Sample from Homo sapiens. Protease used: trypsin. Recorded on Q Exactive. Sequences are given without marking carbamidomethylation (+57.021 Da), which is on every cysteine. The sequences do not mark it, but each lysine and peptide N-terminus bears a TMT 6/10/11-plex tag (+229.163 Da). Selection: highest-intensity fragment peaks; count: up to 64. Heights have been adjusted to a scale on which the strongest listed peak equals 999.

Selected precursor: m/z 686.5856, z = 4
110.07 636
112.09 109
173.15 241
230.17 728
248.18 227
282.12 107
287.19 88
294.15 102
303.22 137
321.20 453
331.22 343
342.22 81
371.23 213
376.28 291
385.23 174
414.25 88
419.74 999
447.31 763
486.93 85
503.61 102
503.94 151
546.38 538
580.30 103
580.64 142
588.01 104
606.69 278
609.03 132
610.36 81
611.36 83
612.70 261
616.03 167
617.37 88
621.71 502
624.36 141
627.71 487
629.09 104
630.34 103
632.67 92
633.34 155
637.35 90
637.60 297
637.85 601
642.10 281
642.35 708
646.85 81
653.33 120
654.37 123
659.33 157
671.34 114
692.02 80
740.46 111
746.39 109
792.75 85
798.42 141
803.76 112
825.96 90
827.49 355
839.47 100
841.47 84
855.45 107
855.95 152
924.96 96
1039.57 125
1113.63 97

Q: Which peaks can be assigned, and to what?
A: 376.28 y1; 447.31 y2; 546.38 y3; 342.22 y4^2; 740.46 y5; 827.49 y6; 414.25 y6^2; 1039.57 y8; 331.22 b1; 321.20 b4^2; 385.23 b5^2; 855.45 y15-H3PO4^2; 624.36 b4-NH3; 419.74 b6-H3PO4^2; 642.35 b11-H3PO4^2; 303.22 a1; 282.12 int SGH; 294.15 int GHV; 110.07 immonium H; 112.09 immonium R-NH3; 230.17 intact tag; 855.95 y15-H3PO4^2+i

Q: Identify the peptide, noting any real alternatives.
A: TPGRQS(ph)PGPGHRS(ph)PDSGHVAK [confident]

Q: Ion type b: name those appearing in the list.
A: b1, b4 and b5.

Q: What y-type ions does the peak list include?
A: y1, y2, y3, y4, y5, y6 and y8.

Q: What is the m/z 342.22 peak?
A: m/z 342.22 is identified as y4^2, representing the last 4 residues (HVAK), charge 2+.

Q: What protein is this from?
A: Axin-1 (AXIN1, O15169), residues 481 to 501.